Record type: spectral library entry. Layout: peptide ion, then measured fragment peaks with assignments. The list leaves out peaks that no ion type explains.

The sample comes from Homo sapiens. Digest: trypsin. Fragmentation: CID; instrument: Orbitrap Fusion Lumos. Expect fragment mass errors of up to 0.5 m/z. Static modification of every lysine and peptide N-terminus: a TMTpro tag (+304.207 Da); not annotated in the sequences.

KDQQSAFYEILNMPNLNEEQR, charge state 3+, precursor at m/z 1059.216
426.60 (0.191) [b2++]
707.47 (0.292) [b7++]
788.93 (0.121) [b8++]
853.27 (0.688) [b9++]
910.33 (0.713) [b10++]
966.80 (0.680) [b11++]
999.27 (1.000) [y8]
1000.40 (0.702) [y8 M+1]
1023.33 (0.609) [b12++]
1089.40 (0.686) [b13++]
1130.33 (0.194) [y9]
1131.20 (0.167) [y9 M+1]
1244.40 (0.497) [y10]
1245.40 (0.365) [y10 M+1]
1251.07 (0.125) [b16++]
1357.40 (0.218) [y11]
Assignment confidence: confident